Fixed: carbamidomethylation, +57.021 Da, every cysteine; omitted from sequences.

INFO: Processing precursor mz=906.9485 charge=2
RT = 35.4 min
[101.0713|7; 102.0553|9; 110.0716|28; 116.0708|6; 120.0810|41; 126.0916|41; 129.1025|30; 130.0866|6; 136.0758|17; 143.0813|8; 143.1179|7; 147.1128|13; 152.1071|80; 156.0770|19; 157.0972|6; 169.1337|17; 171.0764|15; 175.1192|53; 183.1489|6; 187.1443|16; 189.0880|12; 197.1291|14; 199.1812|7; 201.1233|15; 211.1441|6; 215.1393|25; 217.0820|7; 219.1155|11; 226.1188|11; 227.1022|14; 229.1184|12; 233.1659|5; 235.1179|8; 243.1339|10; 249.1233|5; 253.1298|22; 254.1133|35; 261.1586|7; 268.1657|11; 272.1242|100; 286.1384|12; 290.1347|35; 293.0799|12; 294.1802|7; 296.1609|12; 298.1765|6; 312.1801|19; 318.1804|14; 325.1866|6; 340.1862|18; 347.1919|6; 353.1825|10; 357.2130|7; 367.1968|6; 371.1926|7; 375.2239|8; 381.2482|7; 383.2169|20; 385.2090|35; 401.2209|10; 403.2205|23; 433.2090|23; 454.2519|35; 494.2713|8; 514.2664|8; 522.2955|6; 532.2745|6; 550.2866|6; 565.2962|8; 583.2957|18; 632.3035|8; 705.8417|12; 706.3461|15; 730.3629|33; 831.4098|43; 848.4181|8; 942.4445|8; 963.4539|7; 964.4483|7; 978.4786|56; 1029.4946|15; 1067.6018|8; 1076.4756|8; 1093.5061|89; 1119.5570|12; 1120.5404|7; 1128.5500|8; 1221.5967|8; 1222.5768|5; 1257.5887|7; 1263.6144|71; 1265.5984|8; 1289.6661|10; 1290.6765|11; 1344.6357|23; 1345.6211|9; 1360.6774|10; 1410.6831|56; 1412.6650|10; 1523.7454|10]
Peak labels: 102.0553 imm E | 110.0716 imm H | 120.0810 imm F | 126.0916 imm K(ac)-NH3 | 143.0813 internal AA | 143.1179 imm K(ac) | 171.0764 b2-H2O | 175.1192 y1 | 187.1443 internal TL-CO | 189.0880 b2 | 197.1291 internal TL-H2O | 215.1393 internal TL | 233.1659 internal LF-CO | 249.1233 internal FT | 261.1586 internal LF | 272.1242 b3-H2O | 286.1384 internal K(+42.01)D | 290.1347 b3 | 312.1801 y2 | 318.1804 internal FK(+42.01) | 375.2239 a4 | 383.2169 y3 | 385.2090 b4-H2O | 403.2205 b4 | 433.2090 internal FK(+42.01)D | 454.2519 y4 | 522.2955 a5 | 532.2745 b5-H2O | 550.2866 b5 | 583.2957 y5 | 632.3035 y10++ | 705.8417 y11++ | 706.3461 y11++ isotope | 730.3629 y6 | 831.4098 y7 | 978.4786 y8 | 1076.4756 y9-NH3 | 1093.5061 y9 | 1263.6144 y10 | 1410.6831 y11 | 1412.6650 b12-H2O | 1523.7454 y12
Assignment: STTLFK(+42.01)DFTFEAAHR
Assignment confidence: 0.99
Modifications: acetylation on K6 | Precursor mass error: -1.0 ppm | Share of listed intensity explained: 61% | Bond coverage: 13 of 14 | Measured neutral mass: 1811.882 Da | Stretches of unproven order: S1-T2

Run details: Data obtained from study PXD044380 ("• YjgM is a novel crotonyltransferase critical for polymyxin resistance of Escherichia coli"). This one is from Escherichia coli. The sample: material: whole-cell protein; genotype: wild type; extract: crotonyl-lysine peptide enrichment. Digestion enzyme: trypsin. Recorded with HCD fragmentation (instrument: Q Exactive).